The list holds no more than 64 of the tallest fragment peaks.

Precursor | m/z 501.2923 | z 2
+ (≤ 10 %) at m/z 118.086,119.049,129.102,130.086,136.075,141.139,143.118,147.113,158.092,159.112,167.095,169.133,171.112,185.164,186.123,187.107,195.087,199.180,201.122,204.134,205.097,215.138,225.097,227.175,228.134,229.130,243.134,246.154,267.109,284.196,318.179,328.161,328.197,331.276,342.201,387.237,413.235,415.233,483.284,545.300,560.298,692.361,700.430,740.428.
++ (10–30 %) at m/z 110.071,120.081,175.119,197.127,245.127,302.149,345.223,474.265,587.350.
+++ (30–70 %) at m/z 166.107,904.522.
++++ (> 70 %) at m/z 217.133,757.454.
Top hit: PFGLLEVAR (0.50); PFGILEVAR (0.50)
Leucine and isoleucine cannot be told apart here.
Neutral mass: 1000.570 Da
What each peak is (top candidate):
mz,ion
175.12,y1
246.15,y2
345.22,y3
474.27,y4
587.35,y5
700.43,y6
757.45,y7
904.52,y8
245.13,b2
302.15,b3
415.23,b4
158.09,y1-17
229.13,y2-17
328.20,y3-17
740.43,y7-17
217.13,a2
387.24,a4
143.12,int. GL-28
171.11,int. GL
199.18,int. LL-28
205.10,int. FG
215.14,int. LE-28
227.18,int. LL
243.13,int. LE
284.20,int. GLL
318.18,int. FGL
342.20,int. LEV
413.24,int. GLLE
120.08,immonium F

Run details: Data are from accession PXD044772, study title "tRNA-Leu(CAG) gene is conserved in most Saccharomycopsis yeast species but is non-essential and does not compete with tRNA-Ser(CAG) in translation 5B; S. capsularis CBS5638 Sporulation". The sample analysed here came from Saccharomycopsis capsularis. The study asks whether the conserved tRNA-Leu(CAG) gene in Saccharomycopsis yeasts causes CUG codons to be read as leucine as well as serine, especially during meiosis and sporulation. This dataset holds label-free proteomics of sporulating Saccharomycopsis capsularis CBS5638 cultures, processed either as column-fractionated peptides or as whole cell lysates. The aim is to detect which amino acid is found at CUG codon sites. Peptides were produced with trypsin as the protease. Instrument | Q Exactive. The peak lists were processed by MaxQuant, which moves fragments of known charge to their 1+ m/z.